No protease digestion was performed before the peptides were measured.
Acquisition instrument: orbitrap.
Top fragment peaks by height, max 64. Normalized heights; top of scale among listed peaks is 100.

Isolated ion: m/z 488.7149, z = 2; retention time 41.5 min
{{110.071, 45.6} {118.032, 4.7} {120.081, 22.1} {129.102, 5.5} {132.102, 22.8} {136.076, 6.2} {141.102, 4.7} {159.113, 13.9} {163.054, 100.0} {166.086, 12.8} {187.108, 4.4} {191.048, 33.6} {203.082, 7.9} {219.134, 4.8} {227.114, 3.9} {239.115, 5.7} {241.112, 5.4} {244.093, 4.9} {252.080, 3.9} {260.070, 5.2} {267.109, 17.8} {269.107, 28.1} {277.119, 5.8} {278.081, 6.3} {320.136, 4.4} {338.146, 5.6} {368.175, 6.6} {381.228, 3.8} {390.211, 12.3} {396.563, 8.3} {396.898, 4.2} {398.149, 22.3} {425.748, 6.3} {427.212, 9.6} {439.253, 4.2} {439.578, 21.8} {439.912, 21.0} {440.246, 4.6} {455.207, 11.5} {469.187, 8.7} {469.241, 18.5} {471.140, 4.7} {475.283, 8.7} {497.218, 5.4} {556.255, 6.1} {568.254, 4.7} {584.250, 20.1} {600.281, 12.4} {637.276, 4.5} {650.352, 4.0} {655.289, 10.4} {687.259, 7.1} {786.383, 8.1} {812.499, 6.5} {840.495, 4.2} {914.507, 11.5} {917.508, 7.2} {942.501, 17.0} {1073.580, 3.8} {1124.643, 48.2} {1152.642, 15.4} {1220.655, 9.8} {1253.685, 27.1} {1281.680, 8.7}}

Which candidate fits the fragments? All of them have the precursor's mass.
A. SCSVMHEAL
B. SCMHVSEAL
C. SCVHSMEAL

Answer: A
Matches among the b and y ions: 6 for A, 3 for B and 3 for C.

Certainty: 99%
Labelled peaks:
mz,ion
110.071,immonium H
132.102,y1
163.054,a2
191.048,b2
260.070,b3-H2O
278.081,b3
320.136,HEA-H2O internal
338.146,HEA internal
368.175,VMH internal
398.149,MHE internal
455.207,SVMH internal
469.187,MHEA internal
469.241,y4
497.218,VMHE internal
600.281,y5
786.383,y7